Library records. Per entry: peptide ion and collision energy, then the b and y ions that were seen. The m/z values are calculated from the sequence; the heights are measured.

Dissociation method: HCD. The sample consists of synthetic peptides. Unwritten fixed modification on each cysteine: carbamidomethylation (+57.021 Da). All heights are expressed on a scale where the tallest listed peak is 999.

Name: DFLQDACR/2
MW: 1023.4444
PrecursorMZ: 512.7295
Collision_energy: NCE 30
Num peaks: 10
175.119 68 y_1
263.103 632 b_2
325.140 40 y_5^2
335.150 58 y_2
376.187 70 b_3
381.682 97 y_6^2
406.187 273 y_3
521.214 675 y_4
649.272 999 y_5
762.356 698 y_6

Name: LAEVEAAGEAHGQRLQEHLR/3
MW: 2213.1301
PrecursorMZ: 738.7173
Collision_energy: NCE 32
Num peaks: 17
175.119 97 y_1
185.128 481 b_2
314.171 468 b_3
413.239 69 b_4
425.262 83 y_3
568.818 52 y_9^2
637.347 86 y_10^2
672.866 179 y_11^2
737.387 61 y_12^2
765.898 443 y_13^2
766.894 294 b_15^2
801.416 469 y_14^2
836.935 803 y_15^2
901.456 999 y_16^2
950.990 449 y_17^2
1015.512 353 y_18^2
1051.030 145 y_19^2

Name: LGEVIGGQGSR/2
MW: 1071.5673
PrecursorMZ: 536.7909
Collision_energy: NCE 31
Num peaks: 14
171.113 228 b_2
175.119 160 y_1
300.155 467 b_3
319.172 47 y_3
337.683 46 y_7^2
399.224 279 b_4
447.231 14 y_4
504.252 208 y_5
512.308 34 b_5
561.274 999 y_6
674.358 695 y_7
773.426 204 y_8
902.469 42 y_9
959.490 113 y_10

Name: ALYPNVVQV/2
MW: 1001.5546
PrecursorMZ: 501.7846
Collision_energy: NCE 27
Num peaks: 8
118.086 408 y_1
185.128 198 b_2
246.145 104 y_2
444.282 999 y_4
559.287 131 b_5
655.377 137 y_6
658.356 395 b_6
757.424 99 b_7

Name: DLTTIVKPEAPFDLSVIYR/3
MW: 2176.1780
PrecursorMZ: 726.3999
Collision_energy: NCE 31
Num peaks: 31
175.119 222 y_1
229.118 692 b_2
330.166 161 b_3
338.182 170 y_2
431.214 242 b_4
451.266 361 y_3
499.282 69 b_9^2
544.298 119 b_5
550.335 446 y_4
555.303 819 y_9^2
590.822 90 y_10^2
637.367 999 y_5
643.366 118 b_6
703.869 428 y_12^2
714.374 99 b_13^2
750.451 447 y_6
767.917 457 y_13^2
817.451 277 y_14^2
865.478 700 y_7
873.993 122 y_15^2
924.517 237 y_16^2
975.041 347 y_17^2
997.556 219 b_9
1012.546 390 y_8
1068.594 331 b_10
1109.599 456 y_9
1180.636 90 y_10
1309.679 75 y_11
1406.731 615 y_12
1427.742 66 b_13
1534.826 49 y_13

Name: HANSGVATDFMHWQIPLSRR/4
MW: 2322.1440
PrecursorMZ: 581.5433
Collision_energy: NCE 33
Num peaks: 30
175.119 397 y_1
209.103 579 b_2
234.104 44 b_5^2
314.698 241 y_5^2
319.156 71 b_7^2
323.146 64 b_3
369.680 71 b_8^2
398.228 241 y_9^3
418.252 36 y_3
435.269 194 y_7^2
467.200 702 b_5
490.931 145 y_11^3
528.309 712 y_8^2
562.956 232 y_13^3
566.268 921 b_6
586.635 135 y_14^3
596.839 886 y_9^2
619.658 42 y_15^3
628.389 297 y_5
637.305 271 b_7
662.359 500 y_10^2
735.893 999 y_11^2
793.406 679 y_12^2
843.930 783 y_13^2
853.380 307 b_9
879.449 889 y_14^2
928.983 79 y_15^2
957.494 228 y_16^2
1000.448 60 b_10
1001.010 137 y_17^2

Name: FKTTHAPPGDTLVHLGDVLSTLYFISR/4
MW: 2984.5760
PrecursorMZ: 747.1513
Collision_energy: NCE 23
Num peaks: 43
175.119 52 y_1
261.655 21 y_4^2
262.151 84 y_2
276.171 20 b_2
343.187 101 y_5^2
343.685 78 b_6^2
375.235 176 y_3
392.211 21 b_7^2
399.729 64 y_6^2
440.737 12 b_8^2
450.253 48 y_7^2
493.769 32 y_8^2
522.303 496 y_4
577.285 11 b_11^2
596.641 62 b_17^3
615.325 32 b_5
629.664 132 b_18^3
633.828 18 b_12^2
645.363 14 y_17^3
667.358 126 b_19^3
683.362 25 b_13^2
685.367 999 y_5
686.362 658 b_6
696.369 59 b_20^3
742.411 71 y_13^2
751.891 50 b_14^2
767.414 37 y_21^3
767.746 205 b_22^3
798.451 189 y_6
808.433 43 b_15^2
822.101 21 b_23^3
870.462 19 y_24^3
894.457 51 b_17^2
899.499 110 y_7
943.992 222 b_18^2
986.531 160 y_8
1000.534 123 b_19^2
1044.050 46 b_20^2
1052.516 24 b_10
1094.573 88 b_21^2
1099.615 29 y_9
1151.115 85 b_22^2
1232.647 17 b_23^2

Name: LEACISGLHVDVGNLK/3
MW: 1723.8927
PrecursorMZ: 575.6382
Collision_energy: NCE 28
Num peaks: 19
147.113 47 y_1
243.134 386 b_2
260.197 23 y_2
314.171 52 b_3
431.261 27 y_4
441.246 14 y_8^2
526.298 56 y_10^2
530.330 50 y_5
569.814 219 y_11^2
626.356 232 y_12^2
645.357 42 y_6
676.337 20 b_13^2
706.372 261 y_13^2
741.890 999 y_14^2
744.425 55 y_7
806.412 261 y_15^2
881.484 57 y_8
1051.589 16 y_10
1138.621 46 y_11

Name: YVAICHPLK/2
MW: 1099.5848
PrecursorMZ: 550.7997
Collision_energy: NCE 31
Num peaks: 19
147.113 43 y_1
260.197 16 y_2
263.139 362 b_2
327.673 10 y_5^2
334.176 141 b_3
357.250 181 y_3
384.215 35 y_6^2
419.734 117 y_7^2
447.260 6 b_4
469.268 64 y_8^2
494.309 68 y_4
607.291 4 b_5
654.339 227 y_5
744.350 13 b_6
767.423 179 y_6
838.460 999 y_7
841.403 3 b_7
937.529 87 y_8
954.487 7 b_8

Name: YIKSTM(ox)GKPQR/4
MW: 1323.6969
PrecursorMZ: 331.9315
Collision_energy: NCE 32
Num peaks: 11
175.119 346 y_1
200.619 76 y_3^2
303.178 102 y_2
350.190 61 y_9^3
366.695 87 y_6^2
400.230 999 y_3
417.219 97 y_7^2
460.735 192 y_8^2
524.782 151 y_9^2
585.347 349 y_5
732.382 72 y_6

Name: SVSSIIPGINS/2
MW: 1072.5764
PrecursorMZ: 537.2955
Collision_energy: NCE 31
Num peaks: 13
106.050 23 y_1
187.108 314 b_2
220.093 209 y_2
274.140 78 b_3
333.177 32 y_3
361.172 84 b_4
390.198 23 y_4
474.256 119 b_5
487.251 999 y_5
587.340 40 b_6
600.335 178 y_6
741.414 42 b_8
854.498 24 b_9